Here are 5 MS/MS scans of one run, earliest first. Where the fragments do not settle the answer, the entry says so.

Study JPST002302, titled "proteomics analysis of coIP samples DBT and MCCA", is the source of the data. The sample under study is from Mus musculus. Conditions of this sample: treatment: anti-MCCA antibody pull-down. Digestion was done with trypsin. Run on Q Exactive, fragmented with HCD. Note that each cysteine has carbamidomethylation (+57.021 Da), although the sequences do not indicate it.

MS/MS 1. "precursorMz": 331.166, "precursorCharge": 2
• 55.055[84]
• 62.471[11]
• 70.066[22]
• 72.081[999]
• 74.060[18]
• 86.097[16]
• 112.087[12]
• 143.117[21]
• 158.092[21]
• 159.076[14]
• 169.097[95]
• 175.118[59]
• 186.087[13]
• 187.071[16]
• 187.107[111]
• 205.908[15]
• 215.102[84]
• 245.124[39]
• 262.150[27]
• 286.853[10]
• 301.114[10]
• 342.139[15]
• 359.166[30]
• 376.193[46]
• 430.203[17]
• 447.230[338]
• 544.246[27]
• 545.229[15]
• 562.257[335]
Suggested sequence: [Acetyl]-ATAGGSR, probable, 85%
Modifications: acetylation on the N-terminus | Calculated mass: 660.3191 Da
Peak assignments: 74.060 (Imm-T); 112.087 (Imm-R-NH3); 158.092 (y1-NH3); 175.118 (y1); 186.087 (internal AGG); 187.107 (a2); 215.102 (b2); 245.124 (y2-NH3); 262.150 (y2); 359.166 (y4-NH3); 376.193 (y4); 430.203 (y5-NH3); 447.230 (y5)

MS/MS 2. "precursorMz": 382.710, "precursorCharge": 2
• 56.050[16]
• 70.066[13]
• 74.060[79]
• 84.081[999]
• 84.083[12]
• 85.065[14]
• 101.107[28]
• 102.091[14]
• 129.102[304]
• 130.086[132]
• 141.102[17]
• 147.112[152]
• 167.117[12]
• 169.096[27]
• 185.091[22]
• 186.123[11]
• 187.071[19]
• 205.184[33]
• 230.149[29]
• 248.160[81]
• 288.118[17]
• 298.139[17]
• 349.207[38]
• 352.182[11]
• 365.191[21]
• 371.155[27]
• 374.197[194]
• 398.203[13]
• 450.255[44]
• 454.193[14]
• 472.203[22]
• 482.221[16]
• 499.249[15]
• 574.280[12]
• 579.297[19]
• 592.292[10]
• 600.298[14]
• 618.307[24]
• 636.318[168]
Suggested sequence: KTTEASK, outside chance, 15%; else QVTSTTK, outside chance, 15%
Peak assignments for the first candidate: 74.060 (Imm-T); 84.081 (Imm-K-NH3); 101.107 (a1); 129.102 (y1-H2O); 130.086 (y1-NH3); 147.112 (y1); 230.149 (b2); 288.118 (internal EAS); 374.197 (prec-NH3++); 600.298 (b6-H2O); 618.307 (b6); 636.318 (y6)

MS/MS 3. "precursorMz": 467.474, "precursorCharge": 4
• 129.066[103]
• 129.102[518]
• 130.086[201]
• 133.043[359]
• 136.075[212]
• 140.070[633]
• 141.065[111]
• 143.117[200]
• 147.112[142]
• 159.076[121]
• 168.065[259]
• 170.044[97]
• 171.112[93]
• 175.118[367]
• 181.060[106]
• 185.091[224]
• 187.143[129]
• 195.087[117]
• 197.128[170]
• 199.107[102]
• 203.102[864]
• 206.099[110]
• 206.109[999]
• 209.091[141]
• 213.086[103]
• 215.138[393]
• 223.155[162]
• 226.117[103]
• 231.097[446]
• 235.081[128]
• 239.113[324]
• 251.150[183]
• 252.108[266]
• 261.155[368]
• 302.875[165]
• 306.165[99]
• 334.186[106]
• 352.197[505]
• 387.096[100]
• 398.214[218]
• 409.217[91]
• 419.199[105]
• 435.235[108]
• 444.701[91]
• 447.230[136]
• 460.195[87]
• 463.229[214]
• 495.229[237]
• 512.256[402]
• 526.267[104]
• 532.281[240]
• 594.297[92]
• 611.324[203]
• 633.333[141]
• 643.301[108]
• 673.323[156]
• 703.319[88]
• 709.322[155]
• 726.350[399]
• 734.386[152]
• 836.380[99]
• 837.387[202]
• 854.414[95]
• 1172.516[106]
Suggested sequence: TEITHLGTCQDVNHNK, secure, 99%
Modifications: only the fixed ones | Calculated mass: 1865.8690 Da
Peak assignments: 129.102 (y1-H2O); 130.086 (y1-NH3); 133.043 (Imm-C(cam)); 147.112 (y1); 203.102 (a2); 213.086 (b2-H2O); 231.097 (b2); 261.155 (y2); 306.165 (y5++); 334.186 (internal ITH-H2O); 352.197 (internal ITH); 398.214 (y3); 409.217 (internal THLG); 419.199 (y7-NH3++); 495.229 (y4-NH3); 512.256 (y4); 594.297 (y5-NH3); 611.324 (y5); 643.301 (y11++); 703.319 (y12-NH3++); 709.322 (y6-NH3); 726.350 (y6); 734.386 (b7-H2O); 837.387 (y7-NH3); 854.414 (y7); 1172.516 (y10)

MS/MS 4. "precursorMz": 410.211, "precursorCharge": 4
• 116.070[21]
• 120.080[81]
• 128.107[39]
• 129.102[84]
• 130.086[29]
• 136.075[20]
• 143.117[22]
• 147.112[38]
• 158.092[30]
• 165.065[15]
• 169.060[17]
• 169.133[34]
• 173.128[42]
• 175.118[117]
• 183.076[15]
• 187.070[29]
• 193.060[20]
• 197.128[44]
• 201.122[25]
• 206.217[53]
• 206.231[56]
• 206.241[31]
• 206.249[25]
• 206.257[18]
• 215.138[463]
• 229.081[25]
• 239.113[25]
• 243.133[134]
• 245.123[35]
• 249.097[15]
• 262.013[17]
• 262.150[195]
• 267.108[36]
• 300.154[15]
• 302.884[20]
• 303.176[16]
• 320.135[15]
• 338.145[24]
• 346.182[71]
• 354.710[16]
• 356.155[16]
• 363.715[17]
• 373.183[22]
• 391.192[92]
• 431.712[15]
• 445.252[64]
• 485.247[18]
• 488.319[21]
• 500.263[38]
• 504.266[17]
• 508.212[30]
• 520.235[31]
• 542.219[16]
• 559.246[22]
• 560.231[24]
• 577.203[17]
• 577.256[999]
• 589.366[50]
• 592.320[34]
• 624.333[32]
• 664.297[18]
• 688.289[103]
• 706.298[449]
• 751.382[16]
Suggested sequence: HEATSLGDTHTLTVR, probable, 90%
Modifications: none | Calculated mass: 1636.8169 Da
Peak assignments: 158.092 (y1-NH3); 175.118 (y1); 239.113 (a2); 249.097 (b2-H2O); 267.108 (b2); 320.135 (b3-H2O); 338.145 (b3); 354.710 (y6-H2O++); 363.715 (y6++); 488.319 (y4); 500.263 (y9++); 508.212 (b5-H2O); 589.366 (y5)

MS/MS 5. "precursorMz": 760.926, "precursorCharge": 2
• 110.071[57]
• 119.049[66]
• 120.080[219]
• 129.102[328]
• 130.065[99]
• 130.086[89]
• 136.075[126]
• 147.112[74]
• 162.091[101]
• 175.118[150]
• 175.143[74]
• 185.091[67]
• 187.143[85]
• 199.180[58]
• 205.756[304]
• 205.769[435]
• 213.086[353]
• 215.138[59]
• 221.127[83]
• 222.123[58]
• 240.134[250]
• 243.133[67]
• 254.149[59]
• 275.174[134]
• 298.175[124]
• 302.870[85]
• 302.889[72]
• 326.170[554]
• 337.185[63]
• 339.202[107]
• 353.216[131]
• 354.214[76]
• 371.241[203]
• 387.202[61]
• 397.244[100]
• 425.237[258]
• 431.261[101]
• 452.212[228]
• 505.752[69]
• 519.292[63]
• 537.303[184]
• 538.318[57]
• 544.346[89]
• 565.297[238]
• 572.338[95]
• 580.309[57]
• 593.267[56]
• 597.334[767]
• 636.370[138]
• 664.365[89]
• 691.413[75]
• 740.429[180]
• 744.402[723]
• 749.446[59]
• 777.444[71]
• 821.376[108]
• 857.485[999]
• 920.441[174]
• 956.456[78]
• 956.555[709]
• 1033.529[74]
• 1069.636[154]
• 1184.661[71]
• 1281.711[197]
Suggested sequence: [Gln->pyro-Glu]-QKPDIVLFPEPVR, secure, 99%
Modifications: cyclisation to pyroglutamate on the N-terminus | Calculated mass: 1519.8399 Da
Peak assignments: 120.080 (Imm-F); 175.118 (y1); 185.091 (internal PD-CO); 213.086 (internal PD); 222.123 (b2-H2O); 240.134 (b2); 326.170 (internal PDI); 337.185 (b3); 354.214 (y3-NH3); 371.241 (y3); 425.237 (internal PDIV); 452.212 (b4); 537.303 (a5); 538.318 (internal PDIVL); 565.297 (b5); 580.309 (y5-NH3); 597.334 (y5); 636.370 (a6); 664.365 (b6); 744.402 (y6); 777.444 (b7); 857.485 (y7); 956.555 (y8); 1069.636 (y9); 1184.661 (y10); 1281.711 (y11)